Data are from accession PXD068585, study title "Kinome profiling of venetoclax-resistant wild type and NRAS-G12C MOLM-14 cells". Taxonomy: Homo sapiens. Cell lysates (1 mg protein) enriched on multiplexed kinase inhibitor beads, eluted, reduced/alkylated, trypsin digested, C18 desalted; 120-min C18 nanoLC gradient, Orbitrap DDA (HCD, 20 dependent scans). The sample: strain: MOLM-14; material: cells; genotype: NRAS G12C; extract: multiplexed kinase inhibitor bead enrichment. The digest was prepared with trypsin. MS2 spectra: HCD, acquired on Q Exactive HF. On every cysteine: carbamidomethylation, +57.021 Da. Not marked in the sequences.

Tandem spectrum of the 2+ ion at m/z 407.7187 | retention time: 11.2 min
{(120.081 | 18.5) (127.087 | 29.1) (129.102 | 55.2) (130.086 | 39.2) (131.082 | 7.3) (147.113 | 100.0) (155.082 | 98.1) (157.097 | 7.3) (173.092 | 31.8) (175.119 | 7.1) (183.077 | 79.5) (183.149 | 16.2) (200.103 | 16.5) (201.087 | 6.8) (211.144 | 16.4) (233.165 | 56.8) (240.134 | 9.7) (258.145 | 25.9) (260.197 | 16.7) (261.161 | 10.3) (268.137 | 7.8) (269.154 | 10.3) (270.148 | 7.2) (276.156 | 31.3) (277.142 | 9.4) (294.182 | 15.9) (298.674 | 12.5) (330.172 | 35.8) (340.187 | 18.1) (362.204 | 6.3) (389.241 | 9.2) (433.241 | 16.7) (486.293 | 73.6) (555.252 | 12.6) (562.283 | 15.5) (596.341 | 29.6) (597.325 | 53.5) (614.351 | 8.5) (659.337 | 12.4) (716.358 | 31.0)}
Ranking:
- [Acetyl]-SAQPIEK - 90%
Molecular formula: C35H59N9O13; Error: -0.5 ppm; Matched intensity: 59%; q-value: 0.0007; Organism: Homo sapiens; Measured neutral mass: 813.423 Da; Order not shown by the fragments: S1-A2
Fragment assignments:
y(1)-18	129.102
y(1)-17	130.086
y(1)	147.113
a(2)	173.092
b(2)-18	183.077
int(PI-28)	183.149
int(AQ)	200.103
b(2)	201.087
int(PI)	211.144
y(2)-18	258.145
y(2)	276.156
y(5)-18^2	298.674
int(PIE)	340.187
y(3)	389.241
y(4)	486.293
y(5)-18	596.341
y(5)-17	597.325
y(5)	614.351